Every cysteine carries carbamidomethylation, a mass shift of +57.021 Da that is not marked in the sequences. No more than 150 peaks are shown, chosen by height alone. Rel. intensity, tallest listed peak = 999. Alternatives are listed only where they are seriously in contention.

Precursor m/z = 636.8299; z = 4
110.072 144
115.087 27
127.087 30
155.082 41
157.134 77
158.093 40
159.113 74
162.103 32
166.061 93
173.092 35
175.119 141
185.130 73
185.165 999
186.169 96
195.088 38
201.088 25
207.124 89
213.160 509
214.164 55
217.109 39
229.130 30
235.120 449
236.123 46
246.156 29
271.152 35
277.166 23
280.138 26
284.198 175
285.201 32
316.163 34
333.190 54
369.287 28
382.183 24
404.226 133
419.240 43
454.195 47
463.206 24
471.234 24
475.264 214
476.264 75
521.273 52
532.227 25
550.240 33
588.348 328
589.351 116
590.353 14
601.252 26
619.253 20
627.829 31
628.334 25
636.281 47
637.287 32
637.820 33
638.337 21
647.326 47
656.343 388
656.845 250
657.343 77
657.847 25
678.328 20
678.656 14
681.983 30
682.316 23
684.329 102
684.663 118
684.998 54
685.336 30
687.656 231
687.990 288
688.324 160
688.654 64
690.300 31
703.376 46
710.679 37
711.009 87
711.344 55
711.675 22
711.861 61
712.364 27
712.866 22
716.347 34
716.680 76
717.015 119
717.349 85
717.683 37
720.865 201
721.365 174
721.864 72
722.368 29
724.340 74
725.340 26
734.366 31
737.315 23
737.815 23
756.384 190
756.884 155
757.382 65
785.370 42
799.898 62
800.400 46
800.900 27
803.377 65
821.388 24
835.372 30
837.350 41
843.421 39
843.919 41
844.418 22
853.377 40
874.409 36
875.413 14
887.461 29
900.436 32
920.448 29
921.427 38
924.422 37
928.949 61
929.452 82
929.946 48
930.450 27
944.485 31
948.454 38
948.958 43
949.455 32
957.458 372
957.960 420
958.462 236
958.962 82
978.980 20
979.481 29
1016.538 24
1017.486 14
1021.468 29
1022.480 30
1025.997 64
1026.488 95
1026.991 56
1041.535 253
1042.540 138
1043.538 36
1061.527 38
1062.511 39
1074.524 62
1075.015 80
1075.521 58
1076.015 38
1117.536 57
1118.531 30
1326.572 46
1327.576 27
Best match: VLALPHGGNSSAEGGRPGPSDIAASAR
Match probability: 99%
Mods: none
Elemental formula: C106H174N36O37
Calculated mass: 2543.2841 Da
Mass error: +2.5 ppm
Share of listed intensity explained: 76%
Protein match: Leucine-rich repeat and fibronectin type-III domain-containing protein 4 (LRFN4, Q6PJG9)
Protein's organism: Homo sapiens
Precursor neutral mass: 2543.290 Da
Residues whose order the peaks leave open: V1-L2, G15-R16, P19-S20
Peak labels:
m/z 175.119: y1
m/z 246.156: y2
m/z 333.190: y3
m/z 404.226: y4
m/z 475.264: y5
m/z 588.348: y6
m/z 703.376: y7
m/z 887.461: y9
m/z 944.485: y10
m/z 1041.535: y11
m/z 521.273: y11++
m/z 627.829: y13++
m/z 656.343: y14++
m/z 720.865: y15++
m/z 756.384: y16++
m/z 799.898: y17++
m/z 843.421: y18++
m/z 900.436: y19++
m/z 928.949: y20++
m/z 957.458: y21++
m/z 1025.997: y22++
m/z 684.329: y22+++
m/z 1074.524: y23++
m/z 716.680: y23+++
m/z 213.160: b2
m/z 284.198: b3
m/z 978.980: b21++
m/z 158.093: y1-NH3
m/z 229.130: y2-NH3
m/z 316.163: y3-NH3
m/z 711.861: y15-H2O++
m/z 948.454: y21-H2O++
m/z 185.165: a2
m/z 127.087: int. PG-CO
m/z 155.082: int. PG
m/z 157.134: int. LA-CO
m/z 173.092: int. AE-CO
m/z 185.130: int. LA
m/z 195.088: int. HG
m/z 201.088: int. AE
m/z 207.124: int. PH-CO
m/z 235.120: int. PH
m/z 271.152: int. GGR
m/z 419.240: int. ALPH
m/z 454.195: int. PGPSD
m/z 463.206: int. PHGGN
m/z 550.240: int. PHGGNS
m/z 110.072: imm. H
m/z 186.169: a2 13C
m/z 214.164: b2 13C
m/z 236.123: int. PH 13C
m/z 285.201: b3 13C
m/z 476.264: y5 13C
m/z 589.351: y6 13C
m/z 590.353: y6 13C2
m/z 628.334: y13++ 13C
m/z 656.845: y14++ 13C
m/z 657.343: y14++ 13C2
m/z 657.847: y14++ 13C3
m/z 684.663: y22+++ 13C
m/z 684.998: y22+++ 13C2
m/z 685.336: y22+++ 13C3
m/z 712.364: y15-H2O++ 13C
m/z 712.866: y15-H2O++ 13C2
m/z 717.015: y23+++ 13C
m/z 717.349: y23+++ 13C2
m/z 717.683: y23+++ 13C3
m/z 721.365: y15++ 13C
m/z 721.864: y15++ 13C2
m/z 722.368: y15++ 13C3
m/z 756.884: y16++ 13C
m/z 757.382: y16++ 13C2
m/z 800.400: y17++ 13C
m/z 800.900: y17++ 13C2
m/z 843.919: y18++ 13C
m/z 844.418: y18++ 13C2
m/z 929.452: y20++ 13C
m/z 929.946: y20++ 13C2
m/z 930.450: y20++ 13C3
m/z 948.958: y21-H2O++ 13C
m/z 949.455: y21-H2O++ 13C2
m/z 957.960: y21++ 13C
m/z 958.462: y21++ 13C2
m/z 958.962: y21++ 13C3
m/z 979.481: b21++ 13C
m/z 1042.540: y11 13C
m/z 1043.538: y11 13C2

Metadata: The origin of the sample is Homo sapiens. Digested with trypsin. The fragments were produced by HCD.